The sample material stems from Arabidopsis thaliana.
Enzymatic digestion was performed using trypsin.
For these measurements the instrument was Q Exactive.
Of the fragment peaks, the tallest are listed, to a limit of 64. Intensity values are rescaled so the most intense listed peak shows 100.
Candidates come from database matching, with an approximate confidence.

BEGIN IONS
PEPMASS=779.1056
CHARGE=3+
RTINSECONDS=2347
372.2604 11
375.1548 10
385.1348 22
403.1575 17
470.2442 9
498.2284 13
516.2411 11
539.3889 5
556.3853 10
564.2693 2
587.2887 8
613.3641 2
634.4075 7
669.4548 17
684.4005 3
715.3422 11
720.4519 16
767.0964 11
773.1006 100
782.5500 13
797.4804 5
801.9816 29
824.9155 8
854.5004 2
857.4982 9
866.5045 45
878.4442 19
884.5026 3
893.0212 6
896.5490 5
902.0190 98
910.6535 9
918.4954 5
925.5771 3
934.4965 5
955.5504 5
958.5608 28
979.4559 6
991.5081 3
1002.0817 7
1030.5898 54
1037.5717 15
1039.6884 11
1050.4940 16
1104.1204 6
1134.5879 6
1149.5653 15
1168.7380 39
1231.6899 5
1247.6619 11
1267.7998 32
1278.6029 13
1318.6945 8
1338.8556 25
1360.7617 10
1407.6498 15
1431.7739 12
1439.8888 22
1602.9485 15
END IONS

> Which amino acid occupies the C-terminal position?
K (lysine).

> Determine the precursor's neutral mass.
It is 2334.295 Da, since (m/z − 1.00728) × 3 gives that value.

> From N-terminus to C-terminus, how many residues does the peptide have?
21 residues long.

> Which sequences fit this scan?
QFGSLAEYTAVEEKLLALKPK
Conf.: almost certain
Alternative assignments: none

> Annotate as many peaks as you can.
372.26 (y3) | 403.16 (b4-NH3) | 516.24 (b5-NH3) | 556.39 (y5) | 587.29 (b6-NH3) | 634.41 (y11 2+) | 715.34 (b7-H2O) | 720.45 (y13 2+) | 773.10 (p-H2O 3+) | 782.55 (y7) | 801.98 (y14 2+) | 824.92 (b15-H2O 2+) | 857.50 (y15-H2O 2+) | 866.50 (y15 2+) | 893.02 (y16-H2O 2+) | 902.02 (y16 2+) | 910.65 (y8) | 958.56 (y17 2+) | 979.46 (b9-H2O) | 1002.08 (y18 2+) | 1030.59 (y19 2+) | 1037.57 (b19-H2O 2+) | 1039.69 (y9) | 1050.49 (b10-H2O) | 1104.12 (y20 2+) | 1149.57 (b11-H2O) | 1168.74 (y10) | 1267.80 (y11) | 1278.60 (b12-H2O) | 1338.86 (y12) | 1407.65 (b13-H2O) | 1439.89 (y13) | 1602.95 (y14)

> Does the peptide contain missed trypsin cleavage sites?
Cleavage did not occur after K14; the total is 1.